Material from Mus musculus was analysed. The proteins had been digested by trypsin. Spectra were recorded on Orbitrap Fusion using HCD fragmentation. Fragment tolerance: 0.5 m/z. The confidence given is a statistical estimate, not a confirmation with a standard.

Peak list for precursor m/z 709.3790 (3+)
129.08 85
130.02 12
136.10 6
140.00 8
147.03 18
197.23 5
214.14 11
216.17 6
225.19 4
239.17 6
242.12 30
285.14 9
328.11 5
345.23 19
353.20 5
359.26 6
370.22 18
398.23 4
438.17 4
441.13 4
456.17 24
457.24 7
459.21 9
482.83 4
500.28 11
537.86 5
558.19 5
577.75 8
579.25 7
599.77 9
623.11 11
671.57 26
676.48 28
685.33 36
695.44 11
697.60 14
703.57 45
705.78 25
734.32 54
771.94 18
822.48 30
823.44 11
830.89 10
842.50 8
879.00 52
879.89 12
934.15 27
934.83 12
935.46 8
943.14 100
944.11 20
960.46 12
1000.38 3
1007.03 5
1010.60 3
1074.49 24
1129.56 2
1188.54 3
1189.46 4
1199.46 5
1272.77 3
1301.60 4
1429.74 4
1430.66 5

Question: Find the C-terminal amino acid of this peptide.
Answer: Lysine (K)

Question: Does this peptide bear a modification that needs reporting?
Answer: The answer is no.

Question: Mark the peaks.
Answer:
  147.03 y1
  359.26 y3
  456.17 y4
  1199.46 y10
  771.94 y13^2+
  822.48 y14^2+
  879.00 y15^2+
  943.14 y16^2+
  1007.03 y17^2+
  242.12 b2
  370.22 b3
  685.33 b6
  129.08 y1-H2O
  934.15 y16-H2O^2+
  225.19 b2-NH3
  353.20 b3-NH3
  214.14 a2
  500.28 b9^2+ or y8^2+
  703.57 parent-H2O^3+
  136.10 immonium Y
  457.24 y4 M+1

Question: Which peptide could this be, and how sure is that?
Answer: {"LKQITTELAEHRSYPPDK": "99%"}

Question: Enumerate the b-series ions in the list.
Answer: b2, b3 and b6.